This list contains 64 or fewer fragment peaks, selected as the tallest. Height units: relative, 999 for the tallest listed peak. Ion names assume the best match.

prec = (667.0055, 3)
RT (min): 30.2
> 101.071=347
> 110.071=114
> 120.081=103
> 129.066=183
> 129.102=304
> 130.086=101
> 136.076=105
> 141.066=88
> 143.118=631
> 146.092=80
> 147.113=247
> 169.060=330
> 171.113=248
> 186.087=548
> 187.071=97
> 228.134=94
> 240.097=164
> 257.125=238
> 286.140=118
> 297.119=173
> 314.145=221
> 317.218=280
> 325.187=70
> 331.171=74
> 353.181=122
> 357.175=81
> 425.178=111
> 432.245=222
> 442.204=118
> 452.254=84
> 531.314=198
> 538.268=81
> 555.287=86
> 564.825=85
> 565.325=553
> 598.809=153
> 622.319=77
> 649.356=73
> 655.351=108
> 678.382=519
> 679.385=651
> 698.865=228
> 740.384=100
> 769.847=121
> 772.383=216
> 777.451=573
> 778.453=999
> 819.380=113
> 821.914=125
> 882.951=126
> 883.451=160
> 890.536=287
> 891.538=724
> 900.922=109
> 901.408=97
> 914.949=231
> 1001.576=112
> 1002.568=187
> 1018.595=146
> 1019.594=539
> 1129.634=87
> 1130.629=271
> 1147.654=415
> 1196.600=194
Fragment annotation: y1 +K at 147.113, y5 at 622.319, y10 at 1196.600, y10^2+ at 598.809, y11^2+ +I at 655.351, y12^2+ +S at 698.865, y13^2+ +M(ox) at 772.383, y14^2+ +V at 821.914, y16^2+ +GE at 914.949, b2 +AV at 171.113, b3 +G at 228.134, b4 +E at 357.175, y1-H2O at 129.102, y1-NH3 at 130.086, y13-CH4SO^2+ at 740.384, y16-CH4SO^2+ at 882.951, a2 at 143.118, immonium Q at 101.071, immonium F at 120.081, y16-CH4SO^2+ isotope at 883.451
Possible peptides:
1) AVGEVM(ox)SIGQNFKEAFQK	firm
Modified residues: oxidation on M6
Calculated mass: 1997.9881 Da
Precursor error: +3.3 ppm
Share of listed intensity explained: 27%
Bonds covered: 9 of 17
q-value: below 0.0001
Measured neutral mass: 1997.995 Da
Order not fixed by the main ion series: A1-V2, G9-K13, E14-Q17
Likely also present: GQQQIVFVDGLK [z=2] - b2 at 186.087, b3 at 314.145, y3 at 317.218, y4 at 432.245, b4 at 442.204, y5 at 531.314, b5 at 555.287, y6 at 678.382, y7 at 777.451, y8 at 890.536, y9 at 1018.595

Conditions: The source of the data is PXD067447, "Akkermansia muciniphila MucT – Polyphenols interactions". Sample: Akkermansia muciniphila ATCC BAA-835. Conditions of this sample: strain: MucT (ATCC BAA-835); material: cells; medium: basal medium; treatment: vehicle control; time: 21 h. The proteins had been digested by trypsin. Measured on Orbitrap Exploris 480 (HCD).